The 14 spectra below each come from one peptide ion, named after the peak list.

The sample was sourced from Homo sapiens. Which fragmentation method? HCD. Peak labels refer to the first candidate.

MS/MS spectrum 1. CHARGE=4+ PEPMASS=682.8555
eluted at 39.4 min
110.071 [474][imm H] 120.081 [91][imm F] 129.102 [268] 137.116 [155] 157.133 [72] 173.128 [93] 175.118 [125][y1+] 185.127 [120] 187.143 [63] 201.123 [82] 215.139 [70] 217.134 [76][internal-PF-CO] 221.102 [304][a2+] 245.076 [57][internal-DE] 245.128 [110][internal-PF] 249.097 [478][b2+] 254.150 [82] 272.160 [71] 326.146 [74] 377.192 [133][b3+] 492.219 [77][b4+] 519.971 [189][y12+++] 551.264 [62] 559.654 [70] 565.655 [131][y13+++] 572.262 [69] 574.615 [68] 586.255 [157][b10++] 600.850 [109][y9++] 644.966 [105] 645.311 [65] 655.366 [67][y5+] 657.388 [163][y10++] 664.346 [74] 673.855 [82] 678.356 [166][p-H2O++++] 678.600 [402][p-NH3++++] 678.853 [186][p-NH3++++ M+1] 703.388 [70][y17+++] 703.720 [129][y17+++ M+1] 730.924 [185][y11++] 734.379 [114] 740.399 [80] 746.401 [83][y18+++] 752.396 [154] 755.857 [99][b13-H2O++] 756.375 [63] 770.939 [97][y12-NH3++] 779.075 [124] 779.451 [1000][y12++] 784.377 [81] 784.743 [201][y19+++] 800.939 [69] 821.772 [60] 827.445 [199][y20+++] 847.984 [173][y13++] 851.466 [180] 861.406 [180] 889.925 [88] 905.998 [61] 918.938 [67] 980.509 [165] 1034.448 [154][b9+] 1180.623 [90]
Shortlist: {"(-17.03)-QHKDELNADHPFIYIIRHNKTR": "99%"}

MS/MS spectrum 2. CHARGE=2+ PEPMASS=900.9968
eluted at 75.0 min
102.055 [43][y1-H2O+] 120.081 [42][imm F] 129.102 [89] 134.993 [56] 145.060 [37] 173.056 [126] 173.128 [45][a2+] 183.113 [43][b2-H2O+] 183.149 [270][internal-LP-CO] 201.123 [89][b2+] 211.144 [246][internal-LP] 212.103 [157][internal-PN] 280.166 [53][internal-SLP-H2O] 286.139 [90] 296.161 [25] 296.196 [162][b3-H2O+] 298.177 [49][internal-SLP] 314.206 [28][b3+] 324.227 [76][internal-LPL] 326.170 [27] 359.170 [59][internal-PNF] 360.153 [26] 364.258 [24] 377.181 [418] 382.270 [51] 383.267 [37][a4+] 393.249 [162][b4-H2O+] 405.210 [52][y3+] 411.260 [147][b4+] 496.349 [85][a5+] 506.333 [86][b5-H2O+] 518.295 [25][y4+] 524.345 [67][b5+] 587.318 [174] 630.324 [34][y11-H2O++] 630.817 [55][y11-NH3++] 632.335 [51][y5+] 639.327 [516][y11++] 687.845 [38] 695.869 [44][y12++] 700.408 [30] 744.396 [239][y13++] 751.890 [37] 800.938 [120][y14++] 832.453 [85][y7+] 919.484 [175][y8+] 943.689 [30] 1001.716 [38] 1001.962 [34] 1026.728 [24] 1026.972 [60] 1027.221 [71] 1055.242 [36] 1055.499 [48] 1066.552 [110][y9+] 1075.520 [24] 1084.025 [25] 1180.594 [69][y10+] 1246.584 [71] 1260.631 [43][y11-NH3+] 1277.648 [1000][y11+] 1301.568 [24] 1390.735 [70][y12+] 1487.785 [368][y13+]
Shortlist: {"ISLPLPNFSSLNLRET": "99%"}

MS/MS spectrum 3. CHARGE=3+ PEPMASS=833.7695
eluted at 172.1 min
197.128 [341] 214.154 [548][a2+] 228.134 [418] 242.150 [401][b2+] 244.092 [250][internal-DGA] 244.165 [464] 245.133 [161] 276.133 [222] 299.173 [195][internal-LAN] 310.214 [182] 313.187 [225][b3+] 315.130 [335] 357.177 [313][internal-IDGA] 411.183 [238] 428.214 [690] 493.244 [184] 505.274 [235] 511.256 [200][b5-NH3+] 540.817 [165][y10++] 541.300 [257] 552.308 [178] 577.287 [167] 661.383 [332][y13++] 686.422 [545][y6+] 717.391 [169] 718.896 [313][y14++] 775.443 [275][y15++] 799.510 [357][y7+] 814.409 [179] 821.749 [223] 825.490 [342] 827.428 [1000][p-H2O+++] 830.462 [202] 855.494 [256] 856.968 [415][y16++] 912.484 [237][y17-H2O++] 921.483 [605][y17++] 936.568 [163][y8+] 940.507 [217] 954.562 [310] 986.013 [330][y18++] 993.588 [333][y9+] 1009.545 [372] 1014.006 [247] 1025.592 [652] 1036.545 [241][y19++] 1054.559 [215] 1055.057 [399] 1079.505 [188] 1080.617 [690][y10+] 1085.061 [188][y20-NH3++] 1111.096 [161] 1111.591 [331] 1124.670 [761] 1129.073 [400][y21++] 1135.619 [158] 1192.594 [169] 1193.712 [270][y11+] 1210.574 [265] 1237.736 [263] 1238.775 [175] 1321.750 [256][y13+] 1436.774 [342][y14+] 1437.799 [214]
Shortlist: {"QLANTEEYIDGALSGHLGEVLIR isolated at M+1": "85%", "QLAN(+0.98)TEEYIDGALSGHLGEVLIR": "5%"}

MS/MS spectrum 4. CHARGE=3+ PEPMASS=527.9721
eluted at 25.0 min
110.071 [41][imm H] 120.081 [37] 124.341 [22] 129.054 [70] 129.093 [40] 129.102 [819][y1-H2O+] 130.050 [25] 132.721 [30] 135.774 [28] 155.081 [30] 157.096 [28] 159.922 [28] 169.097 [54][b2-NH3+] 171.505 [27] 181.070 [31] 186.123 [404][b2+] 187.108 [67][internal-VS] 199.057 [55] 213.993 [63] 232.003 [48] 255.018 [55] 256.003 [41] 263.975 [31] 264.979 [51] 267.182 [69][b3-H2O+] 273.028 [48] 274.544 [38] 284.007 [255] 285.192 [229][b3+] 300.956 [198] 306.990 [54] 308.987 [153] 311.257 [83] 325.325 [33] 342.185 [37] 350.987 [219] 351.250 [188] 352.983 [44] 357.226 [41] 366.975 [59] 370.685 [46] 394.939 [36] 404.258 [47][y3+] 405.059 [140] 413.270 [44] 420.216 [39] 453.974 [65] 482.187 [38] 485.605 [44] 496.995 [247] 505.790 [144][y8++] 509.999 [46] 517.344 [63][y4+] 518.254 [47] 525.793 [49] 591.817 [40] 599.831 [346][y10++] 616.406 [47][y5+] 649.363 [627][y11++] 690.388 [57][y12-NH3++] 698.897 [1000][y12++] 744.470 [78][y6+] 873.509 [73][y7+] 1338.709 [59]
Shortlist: {"GKVVSTHEQVLRTK": "99%"}

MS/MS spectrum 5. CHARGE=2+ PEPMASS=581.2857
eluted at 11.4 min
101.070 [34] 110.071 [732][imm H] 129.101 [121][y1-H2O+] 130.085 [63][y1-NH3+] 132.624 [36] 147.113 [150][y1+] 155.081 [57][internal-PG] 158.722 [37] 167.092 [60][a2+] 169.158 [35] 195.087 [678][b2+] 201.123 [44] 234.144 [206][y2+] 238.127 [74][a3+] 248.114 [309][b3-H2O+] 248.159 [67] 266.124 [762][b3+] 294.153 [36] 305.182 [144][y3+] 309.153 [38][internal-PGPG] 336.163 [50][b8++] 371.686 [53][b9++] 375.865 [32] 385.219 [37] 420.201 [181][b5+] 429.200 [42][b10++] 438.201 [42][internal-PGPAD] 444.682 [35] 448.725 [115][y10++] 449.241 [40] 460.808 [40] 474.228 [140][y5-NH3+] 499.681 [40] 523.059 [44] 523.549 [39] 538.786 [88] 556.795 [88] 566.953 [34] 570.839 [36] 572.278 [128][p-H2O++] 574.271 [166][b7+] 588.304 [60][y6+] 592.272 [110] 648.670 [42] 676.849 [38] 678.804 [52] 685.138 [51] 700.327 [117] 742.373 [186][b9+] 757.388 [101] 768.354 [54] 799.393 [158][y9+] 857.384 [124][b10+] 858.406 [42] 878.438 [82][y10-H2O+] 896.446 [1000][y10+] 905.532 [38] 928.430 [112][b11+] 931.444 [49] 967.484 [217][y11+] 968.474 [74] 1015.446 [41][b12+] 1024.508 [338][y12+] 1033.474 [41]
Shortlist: {"HGAPGPGPADASK": "99%"}

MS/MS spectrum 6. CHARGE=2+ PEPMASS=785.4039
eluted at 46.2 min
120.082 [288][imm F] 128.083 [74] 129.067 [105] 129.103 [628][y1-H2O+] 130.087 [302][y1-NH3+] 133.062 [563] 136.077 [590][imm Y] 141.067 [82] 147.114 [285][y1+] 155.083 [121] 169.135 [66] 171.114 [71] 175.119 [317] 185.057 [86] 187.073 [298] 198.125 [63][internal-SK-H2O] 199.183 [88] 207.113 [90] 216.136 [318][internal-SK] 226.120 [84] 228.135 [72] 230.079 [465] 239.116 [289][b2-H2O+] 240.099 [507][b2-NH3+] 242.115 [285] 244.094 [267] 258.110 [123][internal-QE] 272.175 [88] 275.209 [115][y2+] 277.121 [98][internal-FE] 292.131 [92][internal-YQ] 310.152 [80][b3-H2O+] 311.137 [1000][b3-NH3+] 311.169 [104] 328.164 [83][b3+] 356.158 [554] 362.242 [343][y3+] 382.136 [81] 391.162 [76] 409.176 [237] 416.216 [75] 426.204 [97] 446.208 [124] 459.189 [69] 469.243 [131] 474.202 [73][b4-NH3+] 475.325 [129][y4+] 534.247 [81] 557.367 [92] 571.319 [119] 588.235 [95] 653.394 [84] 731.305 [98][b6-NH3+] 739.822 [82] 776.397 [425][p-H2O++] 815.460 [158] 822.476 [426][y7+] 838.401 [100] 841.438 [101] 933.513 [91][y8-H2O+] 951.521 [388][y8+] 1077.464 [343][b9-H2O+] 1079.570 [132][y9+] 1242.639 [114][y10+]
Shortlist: {"QQAYQEAFEISKK": "99%"}

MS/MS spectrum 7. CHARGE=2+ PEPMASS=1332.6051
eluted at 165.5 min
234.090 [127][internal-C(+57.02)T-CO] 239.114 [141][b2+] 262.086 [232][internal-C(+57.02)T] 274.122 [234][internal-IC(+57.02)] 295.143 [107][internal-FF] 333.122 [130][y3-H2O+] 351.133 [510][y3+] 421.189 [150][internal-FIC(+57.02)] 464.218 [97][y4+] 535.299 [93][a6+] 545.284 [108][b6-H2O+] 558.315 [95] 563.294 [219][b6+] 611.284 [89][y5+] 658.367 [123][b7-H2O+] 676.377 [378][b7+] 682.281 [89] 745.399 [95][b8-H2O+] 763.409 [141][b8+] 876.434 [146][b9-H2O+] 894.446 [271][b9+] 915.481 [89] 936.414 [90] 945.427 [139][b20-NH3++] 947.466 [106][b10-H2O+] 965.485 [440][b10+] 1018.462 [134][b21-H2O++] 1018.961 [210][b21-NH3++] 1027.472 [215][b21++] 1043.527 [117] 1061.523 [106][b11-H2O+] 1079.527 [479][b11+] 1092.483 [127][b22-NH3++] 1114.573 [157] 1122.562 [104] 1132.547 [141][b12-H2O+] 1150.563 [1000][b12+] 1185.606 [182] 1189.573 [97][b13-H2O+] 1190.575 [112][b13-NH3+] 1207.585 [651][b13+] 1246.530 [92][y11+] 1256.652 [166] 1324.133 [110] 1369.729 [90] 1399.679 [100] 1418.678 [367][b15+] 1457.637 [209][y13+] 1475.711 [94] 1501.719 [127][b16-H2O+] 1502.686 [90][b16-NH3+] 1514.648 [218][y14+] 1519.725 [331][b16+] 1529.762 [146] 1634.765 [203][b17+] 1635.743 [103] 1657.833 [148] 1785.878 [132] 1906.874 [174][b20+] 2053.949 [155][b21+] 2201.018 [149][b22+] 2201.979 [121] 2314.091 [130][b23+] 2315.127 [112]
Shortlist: {"HTGPGILSMANAGPNTN(+0.98)GSQFFIC(+57.02)TA": "95%"}

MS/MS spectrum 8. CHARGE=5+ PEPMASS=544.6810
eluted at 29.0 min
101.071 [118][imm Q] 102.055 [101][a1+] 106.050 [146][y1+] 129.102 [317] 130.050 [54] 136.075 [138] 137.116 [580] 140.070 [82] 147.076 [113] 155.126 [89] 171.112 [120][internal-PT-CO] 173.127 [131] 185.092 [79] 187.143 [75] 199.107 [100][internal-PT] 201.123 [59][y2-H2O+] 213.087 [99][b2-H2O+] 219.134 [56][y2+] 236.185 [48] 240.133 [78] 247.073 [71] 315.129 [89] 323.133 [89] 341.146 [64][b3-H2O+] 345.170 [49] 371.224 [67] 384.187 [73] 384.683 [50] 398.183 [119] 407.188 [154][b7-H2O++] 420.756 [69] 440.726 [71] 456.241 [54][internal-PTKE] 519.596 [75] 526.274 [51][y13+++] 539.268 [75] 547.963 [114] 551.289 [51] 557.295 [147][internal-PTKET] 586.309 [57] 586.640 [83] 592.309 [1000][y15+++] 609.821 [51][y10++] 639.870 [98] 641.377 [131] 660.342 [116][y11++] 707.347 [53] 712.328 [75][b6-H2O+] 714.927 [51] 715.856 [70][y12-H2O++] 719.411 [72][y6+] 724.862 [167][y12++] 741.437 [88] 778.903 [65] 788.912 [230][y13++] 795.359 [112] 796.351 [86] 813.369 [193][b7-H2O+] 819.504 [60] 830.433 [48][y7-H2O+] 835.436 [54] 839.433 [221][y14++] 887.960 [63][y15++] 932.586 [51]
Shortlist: {"ETQEKNTLPTKETIEQEKRSEIS isolated at M+1": "90%"}

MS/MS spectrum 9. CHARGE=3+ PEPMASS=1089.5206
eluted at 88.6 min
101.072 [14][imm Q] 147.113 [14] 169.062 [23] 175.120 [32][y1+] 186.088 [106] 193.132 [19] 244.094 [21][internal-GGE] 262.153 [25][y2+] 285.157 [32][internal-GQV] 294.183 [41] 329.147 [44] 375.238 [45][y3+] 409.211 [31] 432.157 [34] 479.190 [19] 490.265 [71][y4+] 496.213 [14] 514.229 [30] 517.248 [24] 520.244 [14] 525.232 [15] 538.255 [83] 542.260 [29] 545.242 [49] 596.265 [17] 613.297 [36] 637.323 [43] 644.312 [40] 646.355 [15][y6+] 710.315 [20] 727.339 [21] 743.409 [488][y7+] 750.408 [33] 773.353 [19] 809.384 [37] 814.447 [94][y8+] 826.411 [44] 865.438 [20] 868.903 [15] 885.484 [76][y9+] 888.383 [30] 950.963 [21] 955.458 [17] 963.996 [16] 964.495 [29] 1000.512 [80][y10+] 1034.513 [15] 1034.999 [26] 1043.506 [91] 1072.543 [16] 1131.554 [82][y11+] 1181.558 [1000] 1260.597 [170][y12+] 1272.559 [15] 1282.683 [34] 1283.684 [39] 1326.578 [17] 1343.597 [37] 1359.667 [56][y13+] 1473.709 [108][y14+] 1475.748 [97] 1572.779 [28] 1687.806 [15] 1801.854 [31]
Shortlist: {"(+43.01)-HEEEMNALRGQVGGEINVEMDAAPGVDLSR": "90%"}

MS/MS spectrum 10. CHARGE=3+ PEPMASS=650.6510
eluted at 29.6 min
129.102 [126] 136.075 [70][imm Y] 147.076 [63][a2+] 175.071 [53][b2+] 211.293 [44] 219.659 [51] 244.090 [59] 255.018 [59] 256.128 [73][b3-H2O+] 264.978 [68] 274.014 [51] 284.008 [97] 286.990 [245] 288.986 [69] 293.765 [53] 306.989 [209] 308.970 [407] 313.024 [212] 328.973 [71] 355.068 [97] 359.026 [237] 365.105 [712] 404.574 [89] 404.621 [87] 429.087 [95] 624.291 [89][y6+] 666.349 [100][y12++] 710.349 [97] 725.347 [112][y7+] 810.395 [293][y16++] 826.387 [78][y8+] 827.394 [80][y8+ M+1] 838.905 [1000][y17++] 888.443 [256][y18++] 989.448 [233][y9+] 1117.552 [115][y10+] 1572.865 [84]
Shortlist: {"SSVGGGSSTIKYTTTSSSSR": "90%"}

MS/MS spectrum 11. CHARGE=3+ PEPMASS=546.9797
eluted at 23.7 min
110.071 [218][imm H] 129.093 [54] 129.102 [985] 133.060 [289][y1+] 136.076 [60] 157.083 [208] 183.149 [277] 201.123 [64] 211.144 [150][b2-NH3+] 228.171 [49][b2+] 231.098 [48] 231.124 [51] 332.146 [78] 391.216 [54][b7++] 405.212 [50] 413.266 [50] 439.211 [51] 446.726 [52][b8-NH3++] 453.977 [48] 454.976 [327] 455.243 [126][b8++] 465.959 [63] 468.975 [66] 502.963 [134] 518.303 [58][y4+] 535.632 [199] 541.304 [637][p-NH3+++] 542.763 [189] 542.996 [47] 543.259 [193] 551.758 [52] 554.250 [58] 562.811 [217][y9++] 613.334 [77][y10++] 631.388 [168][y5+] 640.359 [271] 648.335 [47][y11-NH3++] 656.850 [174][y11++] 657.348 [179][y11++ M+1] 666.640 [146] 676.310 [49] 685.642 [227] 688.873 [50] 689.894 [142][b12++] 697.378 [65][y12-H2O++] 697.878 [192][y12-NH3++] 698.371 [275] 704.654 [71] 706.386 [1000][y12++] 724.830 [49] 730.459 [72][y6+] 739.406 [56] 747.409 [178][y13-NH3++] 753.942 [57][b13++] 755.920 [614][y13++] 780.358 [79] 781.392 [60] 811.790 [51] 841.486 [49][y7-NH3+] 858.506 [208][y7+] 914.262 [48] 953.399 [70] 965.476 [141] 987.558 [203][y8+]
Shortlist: {"KVVSTHEQVLRTKN": "99%"}

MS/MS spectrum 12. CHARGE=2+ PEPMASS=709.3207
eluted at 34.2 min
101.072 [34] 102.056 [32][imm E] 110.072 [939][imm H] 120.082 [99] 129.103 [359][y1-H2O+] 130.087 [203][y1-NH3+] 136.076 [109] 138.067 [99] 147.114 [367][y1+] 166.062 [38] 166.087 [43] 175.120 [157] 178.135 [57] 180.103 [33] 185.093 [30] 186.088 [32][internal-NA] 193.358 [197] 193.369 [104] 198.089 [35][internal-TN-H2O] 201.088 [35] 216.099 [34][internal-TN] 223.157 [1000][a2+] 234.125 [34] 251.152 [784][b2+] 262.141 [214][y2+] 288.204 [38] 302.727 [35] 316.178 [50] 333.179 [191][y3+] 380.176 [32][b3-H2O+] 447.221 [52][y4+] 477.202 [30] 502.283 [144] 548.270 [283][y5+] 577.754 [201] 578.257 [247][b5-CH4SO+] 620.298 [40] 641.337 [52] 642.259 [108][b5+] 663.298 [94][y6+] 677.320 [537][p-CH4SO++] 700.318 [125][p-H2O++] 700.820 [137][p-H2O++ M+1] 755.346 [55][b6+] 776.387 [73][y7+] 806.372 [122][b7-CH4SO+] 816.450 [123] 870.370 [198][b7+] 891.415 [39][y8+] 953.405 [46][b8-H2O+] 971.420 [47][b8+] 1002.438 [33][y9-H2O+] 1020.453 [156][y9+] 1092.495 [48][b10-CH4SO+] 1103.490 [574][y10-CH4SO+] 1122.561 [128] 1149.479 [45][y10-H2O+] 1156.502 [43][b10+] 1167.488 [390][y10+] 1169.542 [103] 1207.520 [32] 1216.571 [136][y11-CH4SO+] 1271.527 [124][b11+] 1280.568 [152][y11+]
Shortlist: {"HIM(+15.99)EDLDTNADK": "99%"}

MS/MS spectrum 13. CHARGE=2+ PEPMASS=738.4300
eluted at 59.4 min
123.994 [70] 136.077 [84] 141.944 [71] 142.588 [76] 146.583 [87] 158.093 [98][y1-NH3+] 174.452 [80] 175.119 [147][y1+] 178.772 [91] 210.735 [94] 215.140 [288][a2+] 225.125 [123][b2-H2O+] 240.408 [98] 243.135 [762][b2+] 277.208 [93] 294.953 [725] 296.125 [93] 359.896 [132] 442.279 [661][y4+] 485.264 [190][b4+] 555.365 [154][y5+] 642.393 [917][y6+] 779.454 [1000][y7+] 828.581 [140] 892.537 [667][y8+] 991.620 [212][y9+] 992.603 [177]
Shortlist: {"EILEVLHSLPAVR": "90%"}

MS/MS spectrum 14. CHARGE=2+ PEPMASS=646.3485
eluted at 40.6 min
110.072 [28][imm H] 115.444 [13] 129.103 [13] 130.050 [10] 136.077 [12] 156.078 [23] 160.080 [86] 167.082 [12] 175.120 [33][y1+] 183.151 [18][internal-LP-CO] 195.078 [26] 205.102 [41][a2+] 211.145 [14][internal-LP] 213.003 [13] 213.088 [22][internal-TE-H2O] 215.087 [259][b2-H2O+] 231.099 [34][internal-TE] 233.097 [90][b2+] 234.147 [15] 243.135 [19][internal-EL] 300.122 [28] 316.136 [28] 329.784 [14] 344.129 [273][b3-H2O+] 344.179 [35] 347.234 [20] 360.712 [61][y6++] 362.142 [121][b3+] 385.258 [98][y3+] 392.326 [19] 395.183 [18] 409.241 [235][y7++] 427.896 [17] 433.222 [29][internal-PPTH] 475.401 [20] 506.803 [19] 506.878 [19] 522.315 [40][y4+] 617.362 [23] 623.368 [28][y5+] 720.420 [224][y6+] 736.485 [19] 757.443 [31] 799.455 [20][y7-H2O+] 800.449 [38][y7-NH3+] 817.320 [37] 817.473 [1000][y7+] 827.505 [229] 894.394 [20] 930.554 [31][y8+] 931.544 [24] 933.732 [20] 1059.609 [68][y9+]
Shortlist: {"MTELPPTHPIR": "99%"}